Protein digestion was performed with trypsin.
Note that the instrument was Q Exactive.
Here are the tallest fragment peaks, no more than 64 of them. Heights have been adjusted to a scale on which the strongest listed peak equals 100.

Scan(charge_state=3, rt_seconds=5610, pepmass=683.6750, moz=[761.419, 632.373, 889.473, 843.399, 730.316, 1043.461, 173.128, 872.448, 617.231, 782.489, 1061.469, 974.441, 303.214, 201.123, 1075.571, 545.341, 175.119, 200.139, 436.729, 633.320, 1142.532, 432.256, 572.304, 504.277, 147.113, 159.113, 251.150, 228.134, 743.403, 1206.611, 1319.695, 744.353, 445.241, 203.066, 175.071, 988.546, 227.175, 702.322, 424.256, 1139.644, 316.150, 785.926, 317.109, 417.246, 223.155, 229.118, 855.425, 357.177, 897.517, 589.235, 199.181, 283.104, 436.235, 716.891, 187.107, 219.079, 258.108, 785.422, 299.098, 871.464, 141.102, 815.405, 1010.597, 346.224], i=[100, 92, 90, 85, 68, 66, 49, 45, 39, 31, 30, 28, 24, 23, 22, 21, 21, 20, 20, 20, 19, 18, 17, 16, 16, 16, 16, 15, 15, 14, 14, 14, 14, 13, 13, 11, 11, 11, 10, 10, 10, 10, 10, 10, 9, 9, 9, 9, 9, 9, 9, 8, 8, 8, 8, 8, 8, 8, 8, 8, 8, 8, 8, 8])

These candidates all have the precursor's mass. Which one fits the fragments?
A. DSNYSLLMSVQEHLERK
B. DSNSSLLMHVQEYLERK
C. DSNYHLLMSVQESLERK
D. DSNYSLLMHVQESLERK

C = DSNYHLLMSVQESLERK. Matched b and y fragment ions: 7 for A, 6 for B, 21 for C and 13 for D.

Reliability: 99%
Peak assignments:
147.113 → y1+
303.214 → y2+
432.256 → y3+
545.341 → y4+
632.373 → y5+
761.419 → y6+
889.473 → y7+
445.241 → y7++
988.546 → y8+
1075.571 → y9+
1206.611 → y10+
1319.695 → y11+
716.891 → y12++
785.422 → y13++
203.066 → b2+
317.109 → b3+
617.231 → b5+
730.316 → b6+
843.399 → b7+
974.441 → b8+
1061.469 → b9+
743.403 → y6-H2O+
871.464 → y7-H2O+
872.448 → y7-NH3+
436.235 → y7-H2O++
436.729 → y7-NH3++
299.098 → b3-H2O+
1043.461 → b9-H2O+
1142.532 → b10-H2O+
175.071 → a2+
589.235 → a5+
702.322 → a6+
815.405 → a7+
159.113 → internal SV-CO
173.128 → internal SL-CO
187.107 → internal SV
199.181 → internal LL-CO
200.139 → internal VQ-CO
201.123 → internal SL
219.079 → internal MS
223.155 → internal HL-CO
227.175 → internal LL
228.134 → internal VQ
251.150 → internal HL
258.108 → internal QE
357.177 → internal VQE
785.926 → y13++ iso1